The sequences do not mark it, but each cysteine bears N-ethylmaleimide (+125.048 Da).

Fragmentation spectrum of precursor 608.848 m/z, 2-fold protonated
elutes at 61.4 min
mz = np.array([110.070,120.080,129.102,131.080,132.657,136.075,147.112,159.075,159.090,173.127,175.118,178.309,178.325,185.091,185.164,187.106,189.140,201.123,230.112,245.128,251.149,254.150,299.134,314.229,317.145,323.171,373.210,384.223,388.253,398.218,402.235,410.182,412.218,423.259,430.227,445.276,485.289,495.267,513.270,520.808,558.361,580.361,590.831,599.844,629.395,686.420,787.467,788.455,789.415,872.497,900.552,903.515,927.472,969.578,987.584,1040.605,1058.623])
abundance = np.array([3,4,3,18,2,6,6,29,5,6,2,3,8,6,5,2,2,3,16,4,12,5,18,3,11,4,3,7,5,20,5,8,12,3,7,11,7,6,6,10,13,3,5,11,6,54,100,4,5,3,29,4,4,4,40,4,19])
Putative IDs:
* SAASLTGALGGALK | very high, 99%
Modifications: none
Calculated monoisotopic mass: 1215.6823 Da
Bonds covered: 10 of 13
Precursor neutral mass: 1215.681 Da
Order not shown by the fragments: S1-A2, G11-L13
What each peak is: y1 +K at 147.11, y4 +GAL at 388.25, y5 +G at 445.28, y6 +L at 558.36, y7 +A at 629.40, y8 +G at 686.42, y9 +T at 787.47, y10 +L at 900.55, y11 +S at 987.58, y12 +A at 1058.62, b2 +SA at 159.08, b3 +A at 230.11, b4 +S at 317.15, b5 +L at 430.23, y1-18 at 129.10, y11-18 at 969.58, y11-18^2 at 485.29, y12-18 at 1040.61, y12-18^2 at 520.81, b4-18 at 299.13, b5-18 at 412.22, b6-18 at 513.27, a2 at 131.08, a5 at 402.24, precursor-18^2 at 599.84, internal SL-28 at 173.13, internal SL at 201.12, internal ASLT at 373.21

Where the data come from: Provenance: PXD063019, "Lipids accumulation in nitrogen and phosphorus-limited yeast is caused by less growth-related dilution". The study covers Yarrowia lipolytica and Rhodotorula toruloides. Sample details: strain: IFO0880; material: cells; method: label-free data-dependent acquisition, Orbitrap Fusion Lumos. The proteins were cleaved with trypsin. Method used for fragmentation: HCD.